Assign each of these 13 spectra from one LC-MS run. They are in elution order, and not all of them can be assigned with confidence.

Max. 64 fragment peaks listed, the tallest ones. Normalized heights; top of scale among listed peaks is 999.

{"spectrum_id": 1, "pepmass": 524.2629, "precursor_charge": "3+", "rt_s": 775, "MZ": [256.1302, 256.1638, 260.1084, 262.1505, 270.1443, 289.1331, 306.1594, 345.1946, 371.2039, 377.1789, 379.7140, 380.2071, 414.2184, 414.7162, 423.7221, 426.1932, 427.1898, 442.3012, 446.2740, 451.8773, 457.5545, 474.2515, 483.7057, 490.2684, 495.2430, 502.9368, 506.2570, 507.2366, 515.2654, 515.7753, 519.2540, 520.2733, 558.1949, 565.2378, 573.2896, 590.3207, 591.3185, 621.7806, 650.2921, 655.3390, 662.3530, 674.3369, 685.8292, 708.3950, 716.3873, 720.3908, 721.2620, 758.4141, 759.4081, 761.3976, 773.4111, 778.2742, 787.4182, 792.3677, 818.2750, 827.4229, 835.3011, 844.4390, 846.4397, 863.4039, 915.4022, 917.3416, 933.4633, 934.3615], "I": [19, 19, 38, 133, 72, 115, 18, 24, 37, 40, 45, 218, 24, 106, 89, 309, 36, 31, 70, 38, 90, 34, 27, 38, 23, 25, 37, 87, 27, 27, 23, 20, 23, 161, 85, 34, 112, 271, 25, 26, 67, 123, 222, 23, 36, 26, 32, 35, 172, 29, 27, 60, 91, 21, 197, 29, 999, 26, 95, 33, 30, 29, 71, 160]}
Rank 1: SLKLYDC[+57.0215]RSGSER
Probability: 0.90
Runners-up: -
Modifications: carbamidomethylation on C7
Share of listed intensity explained: 22%
Bond coverage: 5 of 12
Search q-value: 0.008
Identified fragments: {"y7²⁺": 426.1932, "b4": 442.3012, "y11³⁺": 457.5545, "y8²⁺": 483.7057, "internal-KLYD": 520.2733, "y9²⁺": 565.2378, "y10²⁺": 621.7806, "y11²⁺": 685.8292, "b6": 720.3908, "b7-NH3": 863.4039}

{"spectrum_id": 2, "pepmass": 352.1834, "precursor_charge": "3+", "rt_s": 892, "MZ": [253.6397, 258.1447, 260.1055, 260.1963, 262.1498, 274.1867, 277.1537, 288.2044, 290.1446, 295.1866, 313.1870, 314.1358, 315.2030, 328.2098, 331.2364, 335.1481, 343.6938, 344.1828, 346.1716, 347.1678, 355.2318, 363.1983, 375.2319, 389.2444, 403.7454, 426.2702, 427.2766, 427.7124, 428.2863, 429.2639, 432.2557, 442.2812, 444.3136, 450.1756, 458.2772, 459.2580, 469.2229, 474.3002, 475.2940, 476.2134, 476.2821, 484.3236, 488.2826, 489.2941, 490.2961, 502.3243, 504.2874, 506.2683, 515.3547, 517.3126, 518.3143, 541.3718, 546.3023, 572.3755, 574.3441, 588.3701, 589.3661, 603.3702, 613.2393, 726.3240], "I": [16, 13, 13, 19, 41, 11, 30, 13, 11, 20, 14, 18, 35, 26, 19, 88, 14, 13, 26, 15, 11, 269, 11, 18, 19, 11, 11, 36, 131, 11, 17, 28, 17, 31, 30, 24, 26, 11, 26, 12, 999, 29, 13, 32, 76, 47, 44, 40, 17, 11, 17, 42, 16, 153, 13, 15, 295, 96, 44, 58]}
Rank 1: SLKLYDC[+57.0215]R
Probability: 0.90
Runners-up: -
Modifications: carbamidomethylation on C7
Share of listed intensity explained: 8%
Bond coverage: 5 of 7
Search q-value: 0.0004
Identified fragments: {"y2": 335.1481, "y6²⁺": 427.7124, "y3": 450.1756, "y4": 613.2393, "y5": 726.3240}

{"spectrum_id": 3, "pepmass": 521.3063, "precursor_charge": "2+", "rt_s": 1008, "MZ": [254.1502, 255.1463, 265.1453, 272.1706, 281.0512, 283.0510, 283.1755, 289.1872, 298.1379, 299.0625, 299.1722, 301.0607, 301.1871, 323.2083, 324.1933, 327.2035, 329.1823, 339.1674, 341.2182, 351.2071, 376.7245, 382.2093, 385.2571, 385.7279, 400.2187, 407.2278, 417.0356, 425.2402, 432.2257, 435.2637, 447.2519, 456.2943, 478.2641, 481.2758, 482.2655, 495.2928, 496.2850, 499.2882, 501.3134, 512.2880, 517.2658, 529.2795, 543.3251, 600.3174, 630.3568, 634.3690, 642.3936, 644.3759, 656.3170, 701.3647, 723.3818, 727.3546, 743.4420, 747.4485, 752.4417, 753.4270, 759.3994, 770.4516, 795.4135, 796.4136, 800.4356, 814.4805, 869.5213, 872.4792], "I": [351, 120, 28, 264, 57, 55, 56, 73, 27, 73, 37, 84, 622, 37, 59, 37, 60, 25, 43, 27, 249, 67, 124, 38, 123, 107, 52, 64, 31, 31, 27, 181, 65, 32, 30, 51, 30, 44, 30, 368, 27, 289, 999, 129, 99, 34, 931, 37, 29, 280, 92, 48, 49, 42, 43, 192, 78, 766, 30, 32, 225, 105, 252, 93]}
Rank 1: ATVQVSALPR
Probability: 0.99
Runners-up: -
Modifications: none
Share of listed intensity explained: 45%
Bond coverage: 7 of 9
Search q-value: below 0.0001
Identified fragments: {"b3-H2O": 254.1502, "y2-NH3": 255.1463, "y2": 272.1706, "internal-VQV": 327.2035, "internal-TVQ": 329.1823, "y7-H2O²⁺": 376.7245, "b4-H2O": 382.2093, "y3": 385.2571, "y7²⁺": 385.7279, "b4": 400.2187, "y8²⁺": 435.2637, "y4": 456.2943, "b5-H2O": 481.2758, "b5-NH3": 482.2655, "b5": 499.2882, "y5": 543.3251, "y6": 642.3936, "y8": 869.5213}
Likely also present: QLVTAPMPGK, charge 2, m/z 521.29; its peaks: y3 301.1871, b3 341.2182, y4 432.2257, y5 529.2795, y6 600.3174, y7 701.3647, y8 800.4356

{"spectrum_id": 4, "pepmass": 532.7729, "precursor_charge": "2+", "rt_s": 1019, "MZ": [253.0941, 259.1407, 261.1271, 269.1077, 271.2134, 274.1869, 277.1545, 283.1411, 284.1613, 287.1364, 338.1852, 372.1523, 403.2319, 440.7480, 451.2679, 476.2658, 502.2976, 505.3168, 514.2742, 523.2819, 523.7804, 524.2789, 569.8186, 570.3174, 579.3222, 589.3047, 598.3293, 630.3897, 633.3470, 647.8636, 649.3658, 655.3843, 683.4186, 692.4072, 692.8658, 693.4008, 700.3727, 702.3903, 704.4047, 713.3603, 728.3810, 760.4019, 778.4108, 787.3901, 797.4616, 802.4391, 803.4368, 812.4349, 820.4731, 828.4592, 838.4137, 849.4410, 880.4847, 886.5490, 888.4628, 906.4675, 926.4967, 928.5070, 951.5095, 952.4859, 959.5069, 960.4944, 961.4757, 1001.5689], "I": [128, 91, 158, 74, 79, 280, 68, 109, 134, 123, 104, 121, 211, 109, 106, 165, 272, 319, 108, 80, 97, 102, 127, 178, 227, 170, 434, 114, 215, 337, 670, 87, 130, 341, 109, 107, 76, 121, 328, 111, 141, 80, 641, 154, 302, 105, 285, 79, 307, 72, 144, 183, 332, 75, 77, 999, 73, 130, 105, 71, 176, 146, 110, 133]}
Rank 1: SAGAEFVEVR
Probability: 0.99
Runners-up: -
Modifications: none
Share of listed intensity explained: 31%
Bond coverage: 7 of 9
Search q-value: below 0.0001
Source protein: histidine kinase (MXAN_3343, Q1D732)
Species: Myxococcus xanthus
Identified fragments: {"a4": 259.1407, "y2": 274.1869, "b4": 287.1364, "y3": 403.2319, "y4": 502.2976, "y5": 649.3658, "y6-H2O": 760.4019, "y6": 778.4108, "y7": 849.4410, "y8-H2O": 888.4628, "y8": 906.4675}
Likely also present: NEQLQLYR, charge 2, m/z 532.28; its peaks: b3 372.1523, y3 451.2679, y4 579.3222, y5 692.4072

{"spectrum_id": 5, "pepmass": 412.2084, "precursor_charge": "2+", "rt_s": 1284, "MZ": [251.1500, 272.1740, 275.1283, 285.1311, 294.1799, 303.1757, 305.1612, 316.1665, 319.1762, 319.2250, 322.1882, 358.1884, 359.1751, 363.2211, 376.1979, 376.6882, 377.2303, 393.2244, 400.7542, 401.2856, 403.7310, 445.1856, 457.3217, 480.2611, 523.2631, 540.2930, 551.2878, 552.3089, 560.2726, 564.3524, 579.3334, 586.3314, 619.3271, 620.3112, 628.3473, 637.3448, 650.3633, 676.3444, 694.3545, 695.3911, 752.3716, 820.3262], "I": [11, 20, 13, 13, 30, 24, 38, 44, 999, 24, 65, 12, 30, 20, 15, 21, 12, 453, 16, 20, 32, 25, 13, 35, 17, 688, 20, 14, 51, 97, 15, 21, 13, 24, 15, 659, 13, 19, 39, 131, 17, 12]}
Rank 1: ADPFAFR
Probability: 0.99
Runners-up: -
Modifications: none
Share of listed intensity explained: 78%
Bond coverage: 5 of 6
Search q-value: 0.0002
Source protein: 1,4-alpha-glucan branching enzyme GlgB (glgB, Q1D654)
Species: Myxococcus xanthus
Identified fragments: {"y2-NH3": 305.1612, "internal-PFA": 316.1665, "y5²⁺": 319.1762, "y2": 322.1882, "y3-NH3": 376.1979, "y6²⁺": 376.6882, "y3": 393.2244, "y4-NH3": 523.2631, "y4": 540.2930, "y5": 637.3448, "y6": 752.3716}

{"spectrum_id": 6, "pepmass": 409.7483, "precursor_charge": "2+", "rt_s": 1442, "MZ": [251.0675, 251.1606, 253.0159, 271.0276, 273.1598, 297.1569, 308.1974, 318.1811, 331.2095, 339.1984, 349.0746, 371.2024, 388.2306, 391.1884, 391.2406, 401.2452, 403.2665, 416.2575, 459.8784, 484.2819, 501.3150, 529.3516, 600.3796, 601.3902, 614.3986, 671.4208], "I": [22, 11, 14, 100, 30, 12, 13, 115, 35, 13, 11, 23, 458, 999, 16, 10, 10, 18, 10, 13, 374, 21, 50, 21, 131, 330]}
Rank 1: FGLLGGVR
Probability: 0.99
Runners-up: -
Modifications: none
Share of listed intensity explained: 52%
Bond coverage: 5 of 7
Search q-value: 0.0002
Source protein: NADH-quinone oxidoreductase subunit H (nuoH, A0AAE6FYV0)
Species: Myxococcus xanthus
Identified fragments: {"y5²⁺": 251.1606, "b3": 318.1811, "y3": 331.2095, "y4-NH3": 371.2024, "y4": 388.2306, "y5": 501.3150, "y6": 614.3986, "y7": 671.4208}

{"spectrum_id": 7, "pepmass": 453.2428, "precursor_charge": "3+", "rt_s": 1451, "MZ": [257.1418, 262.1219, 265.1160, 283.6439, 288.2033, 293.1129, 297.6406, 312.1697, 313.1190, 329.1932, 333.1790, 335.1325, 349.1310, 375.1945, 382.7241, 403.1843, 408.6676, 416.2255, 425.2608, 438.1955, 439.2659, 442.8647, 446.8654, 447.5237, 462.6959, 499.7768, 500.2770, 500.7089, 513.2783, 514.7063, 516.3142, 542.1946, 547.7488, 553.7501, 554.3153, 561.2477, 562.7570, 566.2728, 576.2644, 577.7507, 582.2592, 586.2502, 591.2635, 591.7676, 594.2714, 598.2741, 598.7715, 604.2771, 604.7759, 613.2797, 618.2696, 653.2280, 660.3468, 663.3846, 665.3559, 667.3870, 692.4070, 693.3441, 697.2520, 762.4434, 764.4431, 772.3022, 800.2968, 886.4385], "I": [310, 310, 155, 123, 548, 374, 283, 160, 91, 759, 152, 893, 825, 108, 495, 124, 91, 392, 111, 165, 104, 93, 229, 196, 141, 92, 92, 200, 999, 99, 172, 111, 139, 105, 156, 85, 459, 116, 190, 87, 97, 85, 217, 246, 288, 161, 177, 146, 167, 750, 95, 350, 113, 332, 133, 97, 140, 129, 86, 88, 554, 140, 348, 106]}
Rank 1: STYELPLELHR
Probability: 0.90
Runners-up: -
Modifications: none
Share of listed intensity explained: 12%
Bond coverage: 4 of 10
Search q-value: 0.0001
Source protein: CTP synthase (pyrG, Q1DDB7)
Species: Myxococcus xanthus
Identified fragments: {"y6²⁺": 382.7241, "y3": 425.2608, "y7²⁺": 439.2659, "b5-H2O": 576.2644, "b5": 594.2714, "y5": 667.3870, "y6": 764.4431}

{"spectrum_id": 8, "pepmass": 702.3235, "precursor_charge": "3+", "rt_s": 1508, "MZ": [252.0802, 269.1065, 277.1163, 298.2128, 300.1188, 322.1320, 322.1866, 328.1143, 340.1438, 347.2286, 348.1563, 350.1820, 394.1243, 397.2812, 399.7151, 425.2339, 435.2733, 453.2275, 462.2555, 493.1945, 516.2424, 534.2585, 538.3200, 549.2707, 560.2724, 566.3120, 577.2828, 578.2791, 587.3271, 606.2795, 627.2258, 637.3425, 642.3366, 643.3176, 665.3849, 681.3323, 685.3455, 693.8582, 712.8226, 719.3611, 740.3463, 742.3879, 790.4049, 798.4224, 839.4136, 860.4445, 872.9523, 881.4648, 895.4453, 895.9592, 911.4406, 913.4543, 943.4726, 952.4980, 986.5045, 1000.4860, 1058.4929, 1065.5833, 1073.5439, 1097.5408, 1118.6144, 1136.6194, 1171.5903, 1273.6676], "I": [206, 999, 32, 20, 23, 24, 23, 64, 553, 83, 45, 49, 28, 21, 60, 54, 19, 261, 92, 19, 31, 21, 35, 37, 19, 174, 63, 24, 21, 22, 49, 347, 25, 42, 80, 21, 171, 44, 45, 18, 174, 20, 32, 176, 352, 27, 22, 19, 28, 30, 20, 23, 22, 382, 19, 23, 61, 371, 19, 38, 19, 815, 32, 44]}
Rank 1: SVFEAFPDDPSDPNNANLR
Probability: 0.90
Runners-up: -
Modifications: none
Share of listed intensity explained: 8%
Bond coverage: 7 of 18
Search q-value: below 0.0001
Source protein: histidine kinase (MXAN_3879, Q1D5L4)
Species: Myxococcus xanthus
Identified fragments: {"y7²⁺": 399.7151, "b5-H2O": 516.2424, "b5": 534.2585, "y10²⁺": 549.2707, "y5": 587.3271, "b6": 681.3323, "y13²⁺": 712.8226, "y7": 798.4224, "y8-H2O": 895.4453, "y8": 913.4543, "y9": 1000.4860, "y10": 1097.5408}
Likely also present: MHALIVYDDLSK, charge 2, m/z 702.86; its peaks: b2 269.1065, b3 340.1438, y3 347.2286, b4 453.2275, y4 462.2555, b5 566.3120, y5 577.2828, b6 665.3849, y6 740.3463, y7 839.4136, b8 943.4726, y8 952.4980, y9 1065.5833, y10 1136.6194, b10 1171.5903

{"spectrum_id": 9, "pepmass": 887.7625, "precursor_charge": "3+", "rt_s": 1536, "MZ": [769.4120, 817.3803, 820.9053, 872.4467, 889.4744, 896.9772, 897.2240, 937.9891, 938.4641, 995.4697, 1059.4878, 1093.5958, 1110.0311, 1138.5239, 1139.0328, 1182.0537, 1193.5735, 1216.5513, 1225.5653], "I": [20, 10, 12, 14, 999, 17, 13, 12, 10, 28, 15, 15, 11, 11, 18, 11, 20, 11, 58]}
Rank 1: LVSSGTQDSFSGM[+15.9949]SSDEKWLVASVK
Probability: 0.60
Runners-up: -
Identified fragments: {"y23-NH3²⁺": 1216.5513}

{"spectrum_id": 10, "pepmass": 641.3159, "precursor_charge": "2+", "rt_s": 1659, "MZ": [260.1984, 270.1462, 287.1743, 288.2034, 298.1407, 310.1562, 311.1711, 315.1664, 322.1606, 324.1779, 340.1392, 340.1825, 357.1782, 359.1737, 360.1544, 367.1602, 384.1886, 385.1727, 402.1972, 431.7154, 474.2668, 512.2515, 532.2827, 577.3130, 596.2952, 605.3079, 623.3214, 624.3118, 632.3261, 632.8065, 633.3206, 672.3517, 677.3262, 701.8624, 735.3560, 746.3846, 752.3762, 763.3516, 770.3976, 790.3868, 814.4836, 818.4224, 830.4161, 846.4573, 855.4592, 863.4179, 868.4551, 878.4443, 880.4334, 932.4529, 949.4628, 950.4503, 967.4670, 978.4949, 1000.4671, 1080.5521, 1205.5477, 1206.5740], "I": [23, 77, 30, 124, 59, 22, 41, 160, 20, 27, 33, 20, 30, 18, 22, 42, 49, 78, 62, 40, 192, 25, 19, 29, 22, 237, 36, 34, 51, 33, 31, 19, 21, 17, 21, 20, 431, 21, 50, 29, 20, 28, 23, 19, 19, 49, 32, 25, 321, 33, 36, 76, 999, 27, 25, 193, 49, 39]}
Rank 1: SNISQFMGELR
Probability: 0.99
Runners-up: -
Modifications: none
Share of listed intensity explained: 72%
Bond coverage: 7 of 10
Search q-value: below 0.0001
Identified fragments: {"a3": 287.1743, "y2": 288.2034, "b3-NH3": 298.1407, "b3": 315.1664, "b4-H2O": 384.1886, "b4-NH3": 385.1727, "b4": 402.1972, "y7-H2O²⁺": 431.7154, "y4": 474.2668, "b5-H2O": 512.2515, "y5": 605.3079, "precursor-NH3²⁺": 632.8065, "b6": 677.3262, "y6-NH3": 735.3560, "y6": 752.3762, "y7": 880.4334, "y8-H2O": 949.4628, "y8": 967.4670, "y9": 1080.5521}

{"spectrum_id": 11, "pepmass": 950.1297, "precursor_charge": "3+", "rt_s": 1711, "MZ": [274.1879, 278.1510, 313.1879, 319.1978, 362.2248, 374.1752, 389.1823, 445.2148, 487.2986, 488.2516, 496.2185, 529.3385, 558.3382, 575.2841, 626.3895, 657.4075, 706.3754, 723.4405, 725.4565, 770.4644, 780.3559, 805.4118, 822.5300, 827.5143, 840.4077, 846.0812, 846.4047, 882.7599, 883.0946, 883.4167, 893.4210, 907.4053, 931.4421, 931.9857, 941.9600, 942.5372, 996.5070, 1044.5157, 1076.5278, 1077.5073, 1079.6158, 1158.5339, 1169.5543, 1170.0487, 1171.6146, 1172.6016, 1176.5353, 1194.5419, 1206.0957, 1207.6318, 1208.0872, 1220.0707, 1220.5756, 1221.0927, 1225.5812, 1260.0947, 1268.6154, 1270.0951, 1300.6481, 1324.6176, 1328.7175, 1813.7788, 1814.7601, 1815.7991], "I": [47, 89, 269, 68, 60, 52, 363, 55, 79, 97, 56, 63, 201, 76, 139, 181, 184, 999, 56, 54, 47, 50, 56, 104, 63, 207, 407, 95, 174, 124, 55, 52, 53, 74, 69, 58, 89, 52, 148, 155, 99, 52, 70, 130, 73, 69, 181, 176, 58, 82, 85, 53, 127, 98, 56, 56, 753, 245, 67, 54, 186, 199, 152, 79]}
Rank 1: LAQPTWC[+57.0215]EC[+57.0215]YANFKEQVPPPLTAK
Probability: 0.90
Runners-up: -
Modifications: carbamidomethylation on C7 and carbamidomethylation on C9
Share of listed intensity explained: 38%
Bond coverage: 11 of 23
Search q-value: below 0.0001
Source protein: Lipoprotein (HNV28_34015, A0A7Y4IQ32)
Species: Myxococcus xanthus
Identified fragments: {"b3": 313.1879, "y3": 319.1978, "y7²⁺": 362.2248, "internal-YANF": 496.2185, "y5": 529.3385, "y6": 626.3895, "y7": 723.4405, "y16²⁺": 931.9857, "y17²⁺": 996.5070, "y18²⁺": 1076.5278, "y10": 1079.6158, "y19²⁺": 1169.5543, "y19²⁺+i": 1170.0487, "y20²⁺": 1220.0707, "y20²⁺+i": 1220.5756, "y21-NH3²⁺": 1260.0947, "y21²⁺": 1268.6154}

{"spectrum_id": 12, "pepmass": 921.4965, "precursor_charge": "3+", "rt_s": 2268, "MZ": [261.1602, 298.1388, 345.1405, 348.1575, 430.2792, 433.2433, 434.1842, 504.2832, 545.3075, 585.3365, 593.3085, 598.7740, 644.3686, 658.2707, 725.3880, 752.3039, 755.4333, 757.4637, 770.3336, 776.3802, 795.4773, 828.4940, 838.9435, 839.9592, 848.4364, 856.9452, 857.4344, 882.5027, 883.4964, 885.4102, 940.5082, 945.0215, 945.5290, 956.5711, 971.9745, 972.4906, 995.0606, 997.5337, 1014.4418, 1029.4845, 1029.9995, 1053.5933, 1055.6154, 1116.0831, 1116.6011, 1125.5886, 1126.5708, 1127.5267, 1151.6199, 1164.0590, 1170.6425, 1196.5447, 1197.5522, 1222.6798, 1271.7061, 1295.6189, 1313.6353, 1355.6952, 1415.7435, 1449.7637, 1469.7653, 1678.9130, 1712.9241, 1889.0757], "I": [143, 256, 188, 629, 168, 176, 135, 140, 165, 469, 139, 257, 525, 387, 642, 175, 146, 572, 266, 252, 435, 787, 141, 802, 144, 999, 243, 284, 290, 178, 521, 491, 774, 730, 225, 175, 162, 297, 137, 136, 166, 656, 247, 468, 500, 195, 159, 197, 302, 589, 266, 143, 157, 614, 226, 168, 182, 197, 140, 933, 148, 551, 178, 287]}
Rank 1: AEFLAGGEVPIPLITNNQFTVEFKK
Probability: 0.60
Runners-up: -
Identified fragments: {"b3": 348.1575, "y14²⁺": 839.9592, "y16²⁺": 945.0215, "y16²⁺+i": 945.5290, "y21²⁺": 1151.6199, "y11": 1355.6952, "y14": 1678.9130, "y16": 1889.0757}
Likely also present: LITDLQAQGIPAEGSTDVQALVDLAAR, charge 3, m/z 922.49; its peaks: y4 430.2792, y6 644.3686, b7 755.4333, y8 828.4940, b9 940.5082, b10 1053.5933, y10 1055.6154, y11 1170.6425, y14 1415.7435

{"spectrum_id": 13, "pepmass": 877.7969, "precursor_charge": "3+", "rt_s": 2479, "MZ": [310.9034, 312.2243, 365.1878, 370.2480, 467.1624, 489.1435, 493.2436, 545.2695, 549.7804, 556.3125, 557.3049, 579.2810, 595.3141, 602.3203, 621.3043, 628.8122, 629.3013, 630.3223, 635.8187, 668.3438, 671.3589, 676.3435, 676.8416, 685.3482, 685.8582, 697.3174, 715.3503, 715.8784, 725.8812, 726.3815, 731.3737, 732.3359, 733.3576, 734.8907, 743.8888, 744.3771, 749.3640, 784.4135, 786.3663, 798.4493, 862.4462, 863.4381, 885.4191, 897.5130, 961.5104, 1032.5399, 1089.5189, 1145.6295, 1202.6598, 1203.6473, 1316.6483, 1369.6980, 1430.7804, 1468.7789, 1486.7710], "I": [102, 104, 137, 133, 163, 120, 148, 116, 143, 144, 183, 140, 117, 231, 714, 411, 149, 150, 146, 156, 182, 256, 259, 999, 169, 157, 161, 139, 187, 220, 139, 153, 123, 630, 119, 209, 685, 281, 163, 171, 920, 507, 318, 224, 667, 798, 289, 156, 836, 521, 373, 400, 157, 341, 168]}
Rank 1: VQEGDSVAVFGLGGIGLAVIQGAQM[+15.9949]AK
Probability: 0.99
Runners-up: -
Modifications: oxidation on M25
Share of listed intensity explained: 46%
Bond coverage: 13 of 26
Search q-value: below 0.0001
Identified fragments: {"y3": 365.1878, "y4": 493.2436, "y6-CH4SO": 557.3049, "y6": 621.3043, "b7-H2O": 697.3174, "y7-NH3": 732.3359, "y7": 749.3640, "b8": 786.3663, "y8-CH4SO": 798.4493, "y8": 862.4462, "b9": 885.4191, "y9-CH4SO": 897.5130, "y9": 961.5104, "y10": 1032.5399, "b11": 1089.5189, "y11": 1145.6295, "y12": 1202.6598, "b14": 1316.6483, "b16": 1486.7710}

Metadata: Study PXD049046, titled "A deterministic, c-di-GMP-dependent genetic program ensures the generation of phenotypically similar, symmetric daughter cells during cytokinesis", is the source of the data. Species sampled: Myxococcus xanthus. The sample: material: cells; treatment: biotin 100 µM and cephalexin 35 µg/ml; time: 4 h; medium: 1% CTT liquid medium; extract: streptavidin enrichment of biotinylated proteins, on-bead tryptic digest. The proteins underwent trypsin digestion. The spectra come from Orbitrap Exploris 480, and fragmentation was by HCD.